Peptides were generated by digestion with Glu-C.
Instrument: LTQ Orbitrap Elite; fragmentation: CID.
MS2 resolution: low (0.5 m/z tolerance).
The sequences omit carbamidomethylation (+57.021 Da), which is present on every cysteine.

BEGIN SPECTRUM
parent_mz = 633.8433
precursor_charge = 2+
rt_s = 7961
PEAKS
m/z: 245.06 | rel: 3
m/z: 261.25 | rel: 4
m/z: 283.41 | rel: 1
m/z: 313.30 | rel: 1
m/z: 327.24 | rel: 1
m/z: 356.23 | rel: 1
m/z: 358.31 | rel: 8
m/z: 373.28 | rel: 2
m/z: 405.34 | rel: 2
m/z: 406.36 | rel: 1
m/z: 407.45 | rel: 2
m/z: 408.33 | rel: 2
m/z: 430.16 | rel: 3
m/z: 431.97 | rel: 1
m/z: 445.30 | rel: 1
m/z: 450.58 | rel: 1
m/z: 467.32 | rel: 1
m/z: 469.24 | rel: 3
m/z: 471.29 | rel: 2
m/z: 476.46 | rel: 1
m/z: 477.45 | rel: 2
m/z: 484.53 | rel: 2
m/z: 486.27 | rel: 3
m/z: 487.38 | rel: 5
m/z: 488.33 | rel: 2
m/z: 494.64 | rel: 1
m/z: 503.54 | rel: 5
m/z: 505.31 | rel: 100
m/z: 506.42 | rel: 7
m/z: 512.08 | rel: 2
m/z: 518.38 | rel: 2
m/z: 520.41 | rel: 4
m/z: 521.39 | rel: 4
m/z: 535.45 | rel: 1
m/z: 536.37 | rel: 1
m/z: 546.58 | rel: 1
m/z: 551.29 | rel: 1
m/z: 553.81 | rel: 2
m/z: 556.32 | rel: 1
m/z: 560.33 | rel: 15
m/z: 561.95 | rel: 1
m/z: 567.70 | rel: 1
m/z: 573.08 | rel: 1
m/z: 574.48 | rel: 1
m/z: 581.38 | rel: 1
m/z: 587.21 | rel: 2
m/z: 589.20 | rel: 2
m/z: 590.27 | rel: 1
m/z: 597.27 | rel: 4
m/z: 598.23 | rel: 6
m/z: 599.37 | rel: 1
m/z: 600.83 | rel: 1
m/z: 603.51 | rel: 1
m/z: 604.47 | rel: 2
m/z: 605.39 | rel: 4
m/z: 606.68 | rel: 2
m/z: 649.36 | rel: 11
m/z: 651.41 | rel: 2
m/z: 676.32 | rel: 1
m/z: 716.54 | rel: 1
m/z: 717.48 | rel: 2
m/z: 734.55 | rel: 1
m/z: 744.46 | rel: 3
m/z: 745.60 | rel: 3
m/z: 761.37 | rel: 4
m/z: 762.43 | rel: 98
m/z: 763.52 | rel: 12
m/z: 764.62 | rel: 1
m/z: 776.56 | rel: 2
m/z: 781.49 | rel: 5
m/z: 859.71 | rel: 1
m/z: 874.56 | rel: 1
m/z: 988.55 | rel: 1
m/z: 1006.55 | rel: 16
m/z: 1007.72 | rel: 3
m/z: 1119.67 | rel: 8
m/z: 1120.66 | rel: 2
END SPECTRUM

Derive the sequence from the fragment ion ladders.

The neutral mass is 1265.672 Da for the 2+ precursor at m/z 633.8433.

Here is the y series, read from the C-terminus and starting from water plus a proton (19.018):
y2 261.25: +242.23 = perhaps E + L/I, or K/Q + N (order unknown)
y3 408.33: +147.08 = F
y4 505.31: +96.98 = P
y6 781.49: +276.18 = perhaps E + F, or E + M(+15.99), or L/I + Y (order unknown)
Interval from the last y ion to the full peptide (MH+): 485.19 = a stretch that the mass alone does not identify

b-ion ladder, read starting at the N-terminus, from a single proton (1.007):
b ion 486.27: +485.26 = a stretch that the mass alone does not identify
b ion 649.36: +163.09 = Y
b ion 762.43: +113.07 = L/I
b ion 1006.55: +244.12 = perhaps D + E, or F + P, or L/I + M, or M(+15.99) + P (order unknown)
b ion 1119.67: +113.12 = L/I
From the last b ion up to MH+ less water: 129.00 = E

Partial sequence: {485.26}YLPFLE. Each L may be isoleucine.

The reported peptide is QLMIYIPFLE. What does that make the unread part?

The gap of 485.26 is QLMI, calculated 485.267.
Its calculated mass is 1265.673 Da, and the precursor gives 1265.672.

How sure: 99%
Interpreted peaks: {"y2": 261.25, "y3": 408.33, "y4": 505.31, "y6": 781.49, "b4": 486.27, "b5": 649.36, "b6": 762.43, "b8": 1006.55, "b9": 1119.67, "y4-H2O": 487.38, "b4-NH3": 469.24, "b6-H2O": 744.46, "y4-H2O isotope": 488.33, "y4 isotope": 506.42, "b6 isotope": 763.52, "b8 isotope": 1007.72}